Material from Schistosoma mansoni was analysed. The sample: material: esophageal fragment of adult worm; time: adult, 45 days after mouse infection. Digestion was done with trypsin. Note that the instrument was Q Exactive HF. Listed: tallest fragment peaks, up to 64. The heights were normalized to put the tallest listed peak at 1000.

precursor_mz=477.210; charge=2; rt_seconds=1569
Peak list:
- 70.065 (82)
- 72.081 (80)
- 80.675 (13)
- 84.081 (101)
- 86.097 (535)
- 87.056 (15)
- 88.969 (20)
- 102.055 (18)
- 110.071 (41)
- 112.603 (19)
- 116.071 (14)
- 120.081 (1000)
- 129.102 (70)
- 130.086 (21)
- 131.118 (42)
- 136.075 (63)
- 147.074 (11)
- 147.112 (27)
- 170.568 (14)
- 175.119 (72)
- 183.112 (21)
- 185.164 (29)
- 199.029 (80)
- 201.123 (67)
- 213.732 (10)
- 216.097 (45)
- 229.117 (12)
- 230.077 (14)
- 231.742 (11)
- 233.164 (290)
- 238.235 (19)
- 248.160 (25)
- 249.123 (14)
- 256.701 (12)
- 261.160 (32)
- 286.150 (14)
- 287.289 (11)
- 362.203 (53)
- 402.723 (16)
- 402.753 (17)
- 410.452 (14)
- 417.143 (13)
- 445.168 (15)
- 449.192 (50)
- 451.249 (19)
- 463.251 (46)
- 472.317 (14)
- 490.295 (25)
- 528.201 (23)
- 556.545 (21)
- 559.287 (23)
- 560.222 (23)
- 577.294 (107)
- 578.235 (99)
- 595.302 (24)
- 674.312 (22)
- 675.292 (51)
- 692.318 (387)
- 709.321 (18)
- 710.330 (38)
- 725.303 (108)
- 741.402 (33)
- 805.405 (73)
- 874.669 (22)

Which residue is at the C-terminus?
Arginine, written R.

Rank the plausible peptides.
EVFEC[Carbamidomethyl]NR
Probability correct: 0.90
Not ruled out: -

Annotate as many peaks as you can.
120.081 (imm F), 725.303 (y5), 578.235 (y4), 72.081 (imm V), 175.119 (y1), 201.123 (a2), 449.192 (y3), 560.222 (y4-H2O), 102.055 (a1), 87.056 (imm N), 229.117 (b2)
Likely also present: FLDNTNTK [z=2] - 147.112 (y1), 248.160 (y2), 261.160 (b2), 362.203 (y3), 463.251 (y4), 577.294 (y5), 692.318 (y6), 805.405 (y7)